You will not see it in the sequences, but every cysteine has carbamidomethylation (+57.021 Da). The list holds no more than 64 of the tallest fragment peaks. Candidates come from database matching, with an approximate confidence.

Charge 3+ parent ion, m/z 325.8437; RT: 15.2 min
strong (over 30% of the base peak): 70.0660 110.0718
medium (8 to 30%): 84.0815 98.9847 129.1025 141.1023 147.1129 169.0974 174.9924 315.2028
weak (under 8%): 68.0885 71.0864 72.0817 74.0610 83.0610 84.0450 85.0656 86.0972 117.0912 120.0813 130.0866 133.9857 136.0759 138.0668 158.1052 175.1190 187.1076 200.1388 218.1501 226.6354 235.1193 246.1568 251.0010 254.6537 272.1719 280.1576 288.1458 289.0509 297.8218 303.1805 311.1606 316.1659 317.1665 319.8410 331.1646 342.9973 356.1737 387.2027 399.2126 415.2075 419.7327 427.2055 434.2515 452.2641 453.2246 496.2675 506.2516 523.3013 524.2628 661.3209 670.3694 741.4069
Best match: HPAFAHPAK
Assignment confidence: 0.99
Modified residues: none
Elemental formula: C46H66N14O10
Intensity explained: 76%
Bonds covered: 8 of 8
Protein's organism: Pristionchus pacificus
Measured neutral mass: 974.509 Da
Stretches of unproven order: none
Ions assigned:
70.0660 immonium P
74.0610 y1(2+)
84.0815 immonium K-NH3
110.0718 immonium H
120.0813 immonium F
129.1025 y1-H2O
130.0866 y1-NH3
141.1023 int. PA-CO
147.1129 y1
158.1052 y3(2+)
169.0974 int. PA
200.1388 y2-H2O
218.1501 y2
226.6354 y4(2+)
235.1193 b2
280.1576 y8(3+)
288.1458 b3-H2O
315.2028 y3
316.1659 int. PAF
319.8410 p-H2O(3+)
331.1646 b6(2+)
356.1737 int. FAH
387.2027 int. PAFA
415.2075 b8(2+)
419.7327 y8(2+)
434.2515 y4-H2O
452.2641 y4
453.2246 b4
496.2675 a5
506.2516 b5-H2O
523.3013 y5
524.2628 b5
661.3209 b6
670.3694 y6
741.4069 y7

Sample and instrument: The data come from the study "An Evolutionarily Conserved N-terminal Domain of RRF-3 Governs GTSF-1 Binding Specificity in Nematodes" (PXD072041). Species listed for the study: Caenorhabditis briggsae and Pristionchus pacificus. The digest was prepared with trypsin. Acquired on Q Exactive Plus with HCD.